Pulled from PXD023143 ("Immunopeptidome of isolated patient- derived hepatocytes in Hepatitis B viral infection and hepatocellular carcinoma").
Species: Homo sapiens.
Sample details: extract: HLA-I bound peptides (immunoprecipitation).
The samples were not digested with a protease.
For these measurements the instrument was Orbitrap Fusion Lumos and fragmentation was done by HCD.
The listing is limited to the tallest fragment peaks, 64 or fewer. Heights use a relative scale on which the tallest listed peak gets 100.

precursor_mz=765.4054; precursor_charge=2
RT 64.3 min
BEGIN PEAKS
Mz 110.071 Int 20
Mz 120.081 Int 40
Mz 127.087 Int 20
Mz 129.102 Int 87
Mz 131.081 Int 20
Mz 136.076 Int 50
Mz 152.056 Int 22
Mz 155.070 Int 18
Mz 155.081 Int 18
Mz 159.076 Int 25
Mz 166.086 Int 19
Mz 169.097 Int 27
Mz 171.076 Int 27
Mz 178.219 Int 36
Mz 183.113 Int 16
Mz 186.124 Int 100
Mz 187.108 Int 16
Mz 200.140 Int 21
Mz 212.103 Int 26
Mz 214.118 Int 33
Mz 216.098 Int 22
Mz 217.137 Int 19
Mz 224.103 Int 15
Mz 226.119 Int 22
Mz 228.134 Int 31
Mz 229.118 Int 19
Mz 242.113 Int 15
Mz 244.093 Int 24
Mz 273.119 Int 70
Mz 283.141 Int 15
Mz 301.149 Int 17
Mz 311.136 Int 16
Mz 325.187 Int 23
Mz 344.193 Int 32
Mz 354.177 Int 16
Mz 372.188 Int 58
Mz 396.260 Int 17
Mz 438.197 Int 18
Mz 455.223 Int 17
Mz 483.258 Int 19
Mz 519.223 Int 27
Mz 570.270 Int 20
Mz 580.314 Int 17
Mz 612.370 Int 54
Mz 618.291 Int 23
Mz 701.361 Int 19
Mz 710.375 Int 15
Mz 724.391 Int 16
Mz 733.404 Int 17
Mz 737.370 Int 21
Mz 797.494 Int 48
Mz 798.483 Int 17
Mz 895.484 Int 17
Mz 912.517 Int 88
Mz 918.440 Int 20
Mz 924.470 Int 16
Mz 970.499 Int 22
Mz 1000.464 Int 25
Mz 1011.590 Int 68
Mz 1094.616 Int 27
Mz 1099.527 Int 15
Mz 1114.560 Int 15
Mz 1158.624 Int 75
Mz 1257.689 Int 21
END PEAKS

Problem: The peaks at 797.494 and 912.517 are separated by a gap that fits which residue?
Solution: Peak-to-peak difference 115.023; matches aspartate (D), residue mass 115.027.

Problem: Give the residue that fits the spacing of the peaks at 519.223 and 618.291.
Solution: The gap is 99.068, which matches valine (V), residue mass 99.068.

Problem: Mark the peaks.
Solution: 612.370 y6; 797.494 y8 +GK; 912.517 y9 +D; 1011.590 y10 +V; 1158.624 y11 +M[+15.9949]; 1257.689 y12 +V; 159.076 b2 +SA; 273.119 b3 +N; 372.188 b4 +V; 519.223 b5 +M[+15.9949]; 618.291 b6 +V; 918.440 b9 +DGK; 1114.560 b11 +PV; 895.484 y9-NH3; 1094.616 y11-CH4SO; 354.177 b4-H2O; 455.223 b5-CH4SO; 131.081 a2; 344.193 a4; 733.404 precursor-CH4SO^2; 301.149 DGK internal

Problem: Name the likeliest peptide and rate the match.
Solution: SANVM[+15.9949]VDGKPVNLGL [99%]

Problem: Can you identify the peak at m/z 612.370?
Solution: That peak, m/z 612.370, is y6: the last 6 residues (PVNLGL), charge 1+.

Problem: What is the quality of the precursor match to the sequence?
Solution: The mass error is +2.8 ppm, as the calculated m/z is 765.4032.

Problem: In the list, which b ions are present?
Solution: b2, b3, b4, b5, b6, b9 and b11.

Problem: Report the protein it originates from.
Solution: Ras-related C3 botulinum toxin substrate 1 (RAC1, P63000), residues 41 to 55 (not unique: other genes encoding it, 1).